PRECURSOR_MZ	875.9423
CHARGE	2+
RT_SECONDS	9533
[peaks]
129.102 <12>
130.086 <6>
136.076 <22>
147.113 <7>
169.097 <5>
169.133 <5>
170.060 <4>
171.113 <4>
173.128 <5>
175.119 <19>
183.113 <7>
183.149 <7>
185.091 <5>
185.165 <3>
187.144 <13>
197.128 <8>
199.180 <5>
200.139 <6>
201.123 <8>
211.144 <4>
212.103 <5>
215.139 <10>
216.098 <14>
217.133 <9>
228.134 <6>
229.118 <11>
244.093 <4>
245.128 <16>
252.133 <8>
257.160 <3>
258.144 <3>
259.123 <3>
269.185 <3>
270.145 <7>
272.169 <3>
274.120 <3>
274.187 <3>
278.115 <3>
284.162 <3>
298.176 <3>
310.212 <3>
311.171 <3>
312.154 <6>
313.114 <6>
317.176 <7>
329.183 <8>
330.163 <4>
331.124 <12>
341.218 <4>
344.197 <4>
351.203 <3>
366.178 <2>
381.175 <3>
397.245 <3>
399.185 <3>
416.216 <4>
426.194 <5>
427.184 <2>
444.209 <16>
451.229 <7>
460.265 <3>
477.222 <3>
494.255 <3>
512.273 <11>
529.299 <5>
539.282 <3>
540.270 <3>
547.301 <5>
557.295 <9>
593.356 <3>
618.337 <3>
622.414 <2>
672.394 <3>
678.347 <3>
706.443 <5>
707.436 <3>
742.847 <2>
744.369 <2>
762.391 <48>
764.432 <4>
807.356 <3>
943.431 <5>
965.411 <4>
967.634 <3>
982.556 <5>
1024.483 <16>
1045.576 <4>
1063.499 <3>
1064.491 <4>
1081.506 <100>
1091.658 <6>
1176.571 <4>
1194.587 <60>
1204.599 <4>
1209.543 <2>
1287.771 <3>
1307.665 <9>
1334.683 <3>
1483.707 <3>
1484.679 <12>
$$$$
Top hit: IDTNLLGFN[Deamidated]GSASWVR (0.99)
Mods: deamidation on N9 | Theoretical neutral mass: 1749.8686 Da | Mass error: +0.8 ppm | Explained intensity: 57% | Backbone bonds with an ion: 12 of 15 | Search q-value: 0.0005 | Protein: ANK_REP_REGION domain-containing protein (A0A3Q0KJ74) | Protein positions: 158-173 | Observed mass: 1749.870 Da
What each peak is:
* 1081.506 = y10
* 1194.587 = y11
* 762.391 = y7
* 175.119 = y1
* 444.209 = b4
* 1024.483 = y9
* 216.098 = TN internal
* 331.124 = DTN internal
* 229.118 = b2
* 1307.665 = y12
* 557.295 = b5
* 201.123 = a2
* 329.183 = TNL internal
* 313.114 = DTN-H2O internal
* 228.134 = NL internal
* 312.154 = b3-H2O
* 200.139 = NL-CO internal
* 426.194 = b4-H2O
* 547.301 = y4
* 529.299 = a5
* 330.163 = b3
* 1204.599 = b12
* 416.216 = a4
* 341.218 = NLL internal
* 171.113 = LG internal
* 1064.491 = y10-NH3
* 1176.571 = y11-H2O
* 539.282 = b5-H2O
* 460.265 = y3
* 257.160 = y2-NH3
* 1063.499 = y10-H2O
* 540.270 = b5-NH3
* 618.337 = y5
* 311.171 = TNL-H2O internal
* 274.187 = y2
* 274.120 = SW internal
* 744.369 = y7-H2O
* 427.184 = b4-NH3

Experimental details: organism=Schistosoma mansoni. Recorded for this sample: material: male head; time: adult, 45 days after mouse infection; sex: male. Protease for the digest: trypsin.